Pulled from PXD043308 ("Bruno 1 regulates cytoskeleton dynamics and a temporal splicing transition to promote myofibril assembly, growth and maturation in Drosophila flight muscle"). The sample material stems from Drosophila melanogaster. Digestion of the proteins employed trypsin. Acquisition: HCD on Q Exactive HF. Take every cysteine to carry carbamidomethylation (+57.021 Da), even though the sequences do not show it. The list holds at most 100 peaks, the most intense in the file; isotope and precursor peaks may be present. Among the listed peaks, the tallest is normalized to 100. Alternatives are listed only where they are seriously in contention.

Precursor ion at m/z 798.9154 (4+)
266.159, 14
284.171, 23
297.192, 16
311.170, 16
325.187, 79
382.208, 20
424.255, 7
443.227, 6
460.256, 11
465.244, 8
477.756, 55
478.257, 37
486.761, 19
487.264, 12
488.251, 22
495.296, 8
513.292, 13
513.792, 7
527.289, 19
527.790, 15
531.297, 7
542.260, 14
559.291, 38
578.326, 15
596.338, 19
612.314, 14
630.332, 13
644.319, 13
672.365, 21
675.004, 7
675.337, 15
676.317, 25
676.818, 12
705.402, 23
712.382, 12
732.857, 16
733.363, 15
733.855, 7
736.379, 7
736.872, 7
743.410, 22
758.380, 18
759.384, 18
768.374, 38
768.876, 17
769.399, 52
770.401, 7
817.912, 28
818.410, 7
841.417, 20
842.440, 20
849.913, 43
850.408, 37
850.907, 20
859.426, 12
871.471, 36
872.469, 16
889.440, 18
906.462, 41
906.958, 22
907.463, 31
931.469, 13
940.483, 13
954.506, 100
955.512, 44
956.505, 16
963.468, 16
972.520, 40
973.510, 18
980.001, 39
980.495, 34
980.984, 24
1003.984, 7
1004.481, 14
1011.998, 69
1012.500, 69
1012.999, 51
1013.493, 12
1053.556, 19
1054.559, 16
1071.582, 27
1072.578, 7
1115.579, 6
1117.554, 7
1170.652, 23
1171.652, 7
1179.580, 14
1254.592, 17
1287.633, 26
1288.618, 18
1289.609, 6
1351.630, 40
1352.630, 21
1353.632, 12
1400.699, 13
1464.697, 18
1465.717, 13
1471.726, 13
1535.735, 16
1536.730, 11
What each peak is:
284.171	y2
712.382	y6
769.399	y7
906.462	y8
1179.580	y10
1351.630	y12
676.317	y12(2+)
1464.697	y13
732.857	y13(2+)
1535.735	y14
768.374	y14(2+)
849.913	y15(2+)
963.468	y17(2+)
1011.998	y18(2+)
675.004	y18(3+)
424.255	b4
495.296	b5
596.338	b6
743.410	b7
871.471	b8
972.520	b9
1071.582	b10
1170.652	b11
266.159	y2-H2O
705.402	y7-CH4SO
889.440	y8-NH3
1115.579	y10-CH4SO
1287.633	y12-CH4SO
644.319	y12-CH4SO(2+)
736.379	y14-CH4SO(2+)
817.912	y15-CH4SO(2+)
931.469	y17-CH4SO(2+)
980.001	y18-CH4SO(2+)
578.326	b6-H2O
954.506	b9-H2O
1053.556	b10-H2O
311.170	int PVN
325.187	int PNI
382.208	int PVNA
488.251	int PNIY
559.291	int PNIYA
675.337	y18(3+) 13C
676.818	y12(2+) 13C
733.363	y13(2+) 13C
768.876	y14(2+) 13C
770.401	y7 13C
818.410	y15-CH4SO(2+) 13C
850.408	y15(2+) 13C
850.907	y15(2+) 13C2
872.469	b8 13C
907.463	y8 13C
955.512	b9-H2O 13C
980.495	y18-CH4SO(2+) 13C
1012.500	y18(2+) 13C
1012.999	y18(2+) 13C2
1013.493	y18(2+) 13C3
1054.559	b10-H2O 13C
1072.578	b10 13C
1171.652	b11 13C
1352.630	y12 13C
1353.632	y12 13C2
1536.730	y14 13C
Rank 1: IPVNATFQTVVPNIYAIGDCIHGPM(ox)LAHK
Confidence in the match: very high
Formula: C144H226N38O40S2
Monoisotopic mass: 3191.6260 Da
Mass error: +2.0 ppm
Explained intensity: 73%
Bonds covered: 18 of 28
Taxon: Drosophila melanogaster
Neutral mass: 3191.632 Da
Residues the ladder does not order: I1-N4, N13-I14, G18-D19, C20-I21, P24-A27, H28-K29